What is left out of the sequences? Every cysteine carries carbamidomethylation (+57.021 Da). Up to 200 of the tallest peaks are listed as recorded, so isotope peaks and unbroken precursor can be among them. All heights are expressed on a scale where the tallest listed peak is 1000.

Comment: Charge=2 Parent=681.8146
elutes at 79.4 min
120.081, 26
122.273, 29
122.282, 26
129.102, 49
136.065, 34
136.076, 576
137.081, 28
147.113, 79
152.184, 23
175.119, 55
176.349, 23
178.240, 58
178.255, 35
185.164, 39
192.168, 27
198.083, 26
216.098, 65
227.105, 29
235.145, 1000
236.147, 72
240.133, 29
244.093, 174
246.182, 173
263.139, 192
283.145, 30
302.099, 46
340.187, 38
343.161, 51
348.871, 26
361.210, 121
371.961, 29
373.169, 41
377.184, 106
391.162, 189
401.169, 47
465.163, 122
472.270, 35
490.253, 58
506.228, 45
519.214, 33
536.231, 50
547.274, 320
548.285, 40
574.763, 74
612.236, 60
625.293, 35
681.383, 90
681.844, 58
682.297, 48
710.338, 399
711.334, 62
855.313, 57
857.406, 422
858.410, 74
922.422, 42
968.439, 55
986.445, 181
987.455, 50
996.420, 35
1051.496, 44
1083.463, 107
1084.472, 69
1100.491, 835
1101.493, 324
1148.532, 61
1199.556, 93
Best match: YVNEFYGEDVK (prob. 99%)
Theoretical neutral mass: 1361.6139 Da | Bonds covered: 10 of 10 | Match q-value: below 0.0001 | Protein: Aldehyde dehydrogenase (alh-4, A0A486WWU7) | Position in protein: 266-276 | Species: Caenorhabditis elegans | Order not fixed by the main ion series: none
Peak identities: 235.15 [a2], 1100.49 [y9], 136.08 [imm. Y], 857.41 [y7], 710.34 [y6], 1101.49 [y9 isotope], 547.27 [y5], 263.14 [b2], 391.16 [int(NEF)], 986.45 [y8], 244.09 [int(NE)], 246.18 [y2], 465.16 [int(YGED)], 361.21 [y3], 1083.46 [y9-NH3], 377.18 [b3], 1199.56 [y10], 147.11 [y1], 858.41 [y7 isotope], 236.15 [a2 isotope], 1084.47 [y9-NH3 isotope], 216.10 [int(NE-CO)], 490.25 [y4], 968.44 [y8-H2O], 343.16 [int(VNE)], 987.46 [y8 isotope], 129.10 [y1-H2O], 401.17 [int(GEDV)], 302.10 [int(GED)], 506.23 [b4], 137.08 [imm. Y isotope], 120.08 [imm. F]

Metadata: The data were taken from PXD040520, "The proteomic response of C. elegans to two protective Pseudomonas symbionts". The sample was prepared from Caenorhabditis elegans. The study asks how two protective Pseudomonas isolates from the natural C. elegans microbiota change the host proteome. Wild-type worms were raised on peptone-free medium plates with lawns of P. lurida MYb11, P. fluorescens MYb115 or the control E. coli OP50, and were harvested as young adults, with four biological replicates per diet. Sample details: material: whole body; genotype: wild type; treatment: Escherichia coli OP50 (control); time: 12 h post L4 (young adult); medium: peptone-free medium plates. Proteins were proteolysed with trypsin. Recorded with HCD fragmentation (instrument: Orbitrap Fusion Lumos).